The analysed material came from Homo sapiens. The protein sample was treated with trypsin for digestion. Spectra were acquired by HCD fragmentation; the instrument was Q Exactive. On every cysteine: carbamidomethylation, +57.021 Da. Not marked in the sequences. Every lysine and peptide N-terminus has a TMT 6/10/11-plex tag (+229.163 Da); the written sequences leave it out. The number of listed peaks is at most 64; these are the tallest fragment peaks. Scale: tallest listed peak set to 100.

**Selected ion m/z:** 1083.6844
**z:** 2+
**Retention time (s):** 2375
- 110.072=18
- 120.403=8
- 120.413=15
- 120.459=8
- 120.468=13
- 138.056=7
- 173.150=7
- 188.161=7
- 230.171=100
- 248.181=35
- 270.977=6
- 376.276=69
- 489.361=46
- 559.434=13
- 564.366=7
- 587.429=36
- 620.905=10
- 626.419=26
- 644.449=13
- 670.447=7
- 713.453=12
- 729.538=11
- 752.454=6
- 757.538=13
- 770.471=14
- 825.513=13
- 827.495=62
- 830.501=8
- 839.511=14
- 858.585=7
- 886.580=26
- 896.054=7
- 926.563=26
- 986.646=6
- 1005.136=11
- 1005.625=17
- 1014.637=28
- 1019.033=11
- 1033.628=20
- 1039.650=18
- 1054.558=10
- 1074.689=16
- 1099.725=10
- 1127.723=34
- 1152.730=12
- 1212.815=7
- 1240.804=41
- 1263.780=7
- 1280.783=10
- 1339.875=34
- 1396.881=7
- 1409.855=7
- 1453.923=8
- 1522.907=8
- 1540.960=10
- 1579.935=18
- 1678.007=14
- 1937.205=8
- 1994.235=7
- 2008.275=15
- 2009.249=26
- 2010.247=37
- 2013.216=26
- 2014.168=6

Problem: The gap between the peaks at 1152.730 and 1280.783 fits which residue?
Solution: The gap amounts to 128.053; the matching residue is glutamine (Q) at residue mass 128.059.

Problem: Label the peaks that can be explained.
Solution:
| m/z | ion |
|---|---|
| 376.276 | y1 |
| 489.361 | y2 |
| 626.419 | y3 |
| 713.453 | y4 |
| 770.471 | y5 |
| 827.495 | y6 |
| 926.563 | y7 |
| 1039.650 | y8 |
| 1152.730 | y9 |
| 1280.783 | y10 |
| 1409.855 | y11 |
| 1522.907 | y12 |
| 1579.935 | y13 |
| 587.429 | b1 |
| 644.449 | b2 |
| 757.538 | b3 |
| 886.580 | b4 |
| 1014.637 | b5 |
| 1127.723 | b6 |
| 1240.804 | b7 |
| 620.905 | b7^2 |
| 1339.875 | b8 |
| 670.447 | b8^2 |
| 1396.881 | b9 |
| 1453.923 | b10 |
| 1540.960 | b11 |
| 1678.007 | b12 |
| 839.511 | b12^2 |
| 896.054 | b13^2 |
| 752.454 | y5-18 |
| 1263.780 | y10-17 |
| 830.501 | b12-18^2 |
| 559.434 | a1 |
| 729.538 | a3 |
| 858.585 | a4 |
| 986.646 | a5 |
| 1099.725 | a6 |
| 1212.815 | a7 |
| 1074.689 | precursor-18^2 |
| 110.072 | imm. H |
| 230.171 | whole tag |

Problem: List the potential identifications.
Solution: KGLEQLLVGGSHLK
Estimated confidence: very strong
Close rivals: -

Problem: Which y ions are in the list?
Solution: y1, y2, y3, y4, y5, y6, y7, y8, y9, y10, y11, y12 and y13.

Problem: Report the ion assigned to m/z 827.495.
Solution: m/z 827.495 corresponds to y6, i.e. the last 6 residues (GGSHLK), charge 1+.

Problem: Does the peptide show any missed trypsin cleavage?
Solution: 1; cleavage was missed after K1.